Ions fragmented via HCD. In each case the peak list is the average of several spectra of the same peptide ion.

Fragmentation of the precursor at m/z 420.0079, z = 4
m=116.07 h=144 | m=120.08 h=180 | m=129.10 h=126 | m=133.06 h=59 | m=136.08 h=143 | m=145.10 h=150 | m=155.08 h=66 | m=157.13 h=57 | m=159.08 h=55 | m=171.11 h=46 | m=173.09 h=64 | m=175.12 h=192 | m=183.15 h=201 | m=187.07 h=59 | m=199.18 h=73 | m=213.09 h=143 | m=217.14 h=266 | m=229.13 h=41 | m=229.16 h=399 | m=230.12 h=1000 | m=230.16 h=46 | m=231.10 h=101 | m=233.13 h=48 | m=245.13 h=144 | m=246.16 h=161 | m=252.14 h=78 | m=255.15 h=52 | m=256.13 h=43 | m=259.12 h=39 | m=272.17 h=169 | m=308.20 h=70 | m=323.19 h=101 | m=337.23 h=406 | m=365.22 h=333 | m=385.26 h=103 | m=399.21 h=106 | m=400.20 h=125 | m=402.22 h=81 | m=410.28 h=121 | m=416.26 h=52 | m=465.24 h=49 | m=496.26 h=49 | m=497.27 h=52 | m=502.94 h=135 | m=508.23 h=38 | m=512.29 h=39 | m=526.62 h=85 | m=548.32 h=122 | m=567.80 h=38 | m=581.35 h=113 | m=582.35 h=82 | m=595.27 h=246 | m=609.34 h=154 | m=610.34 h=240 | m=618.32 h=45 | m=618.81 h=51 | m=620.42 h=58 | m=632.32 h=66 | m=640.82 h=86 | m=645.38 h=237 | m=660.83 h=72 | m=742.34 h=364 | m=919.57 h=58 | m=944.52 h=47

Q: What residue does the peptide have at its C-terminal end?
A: Residue: arginine (R).

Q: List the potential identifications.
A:
1) KLPAPLIGELPYLPR (0.99)

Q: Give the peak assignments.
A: 136.08 (imm(Y)); 175.12 (y1); 255.15 (y2-NH3); 272.17 (y2); 323.19 (y5 2+); 385.26 (y3); 410.28 (b4); 548.32 (y4); 620.42 (b6); 645.38 (y5); 919.57 (b9); 944.52 (y8)

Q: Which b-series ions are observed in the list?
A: b4, b6 and b9.

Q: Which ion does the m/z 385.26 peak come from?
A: Ion: y3. m/z: 385.26. Corresponds to the last 3 residues (LPR), charge 1+.

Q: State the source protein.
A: ATP-dependent dethiobiotin synthetase BioD 2 (bioD2, P0A6E9), residues 191 to 205.